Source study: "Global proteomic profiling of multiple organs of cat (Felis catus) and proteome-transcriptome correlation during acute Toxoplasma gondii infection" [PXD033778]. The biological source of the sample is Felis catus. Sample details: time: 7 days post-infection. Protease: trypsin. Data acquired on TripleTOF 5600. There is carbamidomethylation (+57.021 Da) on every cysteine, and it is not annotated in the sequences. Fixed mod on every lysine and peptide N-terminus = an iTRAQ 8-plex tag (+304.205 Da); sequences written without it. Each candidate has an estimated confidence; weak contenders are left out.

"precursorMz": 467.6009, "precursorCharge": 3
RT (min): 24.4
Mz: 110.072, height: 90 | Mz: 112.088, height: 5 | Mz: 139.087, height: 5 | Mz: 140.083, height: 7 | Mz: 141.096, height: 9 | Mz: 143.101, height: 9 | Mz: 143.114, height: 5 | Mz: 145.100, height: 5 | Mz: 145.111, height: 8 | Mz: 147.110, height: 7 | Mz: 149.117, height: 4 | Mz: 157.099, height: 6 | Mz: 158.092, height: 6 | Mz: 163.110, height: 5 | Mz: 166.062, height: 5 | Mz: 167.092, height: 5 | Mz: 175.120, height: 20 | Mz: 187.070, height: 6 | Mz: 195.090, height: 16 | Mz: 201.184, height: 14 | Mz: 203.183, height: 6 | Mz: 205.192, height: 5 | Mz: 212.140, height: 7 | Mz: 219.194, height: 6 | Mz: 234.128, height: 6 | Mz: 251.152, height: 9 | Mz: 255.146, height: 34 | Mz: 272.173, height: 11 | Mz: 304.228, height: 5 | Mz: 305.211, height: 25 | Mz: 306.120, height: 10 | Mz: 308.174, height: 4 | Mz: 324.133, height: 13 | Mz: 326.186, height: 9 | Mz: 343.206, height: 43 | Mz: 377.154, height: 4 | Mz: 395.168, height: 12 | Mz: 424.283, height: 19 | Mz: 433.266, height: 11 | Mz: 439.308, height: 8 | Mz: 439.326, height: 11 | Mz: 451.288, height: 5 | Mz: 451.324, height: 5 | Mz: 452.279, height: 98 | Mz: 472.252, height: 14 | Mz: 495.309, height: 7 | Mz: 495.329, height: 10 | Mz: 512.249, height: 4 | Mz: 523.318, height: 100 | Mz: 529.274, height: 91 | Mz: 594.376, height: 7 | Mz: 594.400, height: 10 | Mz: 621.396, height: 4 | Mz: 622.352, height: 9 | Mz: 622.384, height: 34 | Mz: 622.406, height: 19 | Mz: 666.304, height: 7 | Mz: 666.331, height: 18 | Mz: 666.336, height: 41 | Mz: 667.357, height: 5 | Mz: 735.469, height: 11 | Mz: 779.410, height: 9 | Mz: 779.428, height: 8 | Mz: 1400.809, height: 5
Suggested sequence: FAVLHGEAPR
ID confidence: 99%
PTMs: only the fixed ones; Formula: C57[13C]7H101N18[15N]O16; Precursor mass error: -5.0 ppm; Backbone bonds with an ion: 9 of 9; Taxon: Felis catus; Measured neutral mass: 1399.781 Da; Order not fixed by the main ion series: none
Fragment matches:
110.072,H immonium
112.088,R-NH3 immonium
158.092,y1-NH3
175.120,y1
187.070,GE internal
251.152,LH internal
255.146,y2-NH3
272.173,y2
305.211,whole tag
306.120,HGE-H2O internal
308.174,LHG internal
324.133,HGE internal
326.186,y3-NH3
343.206,y3
395.168,HGEA internal
424.283,a1
452.279,b1
472.252,y4
495.329,a2
512.249,y5-NH3
523.318,b2
529.274,y5
594.400,a3
622.384,b3
666.331,y6
735.469,b4
779.410,y7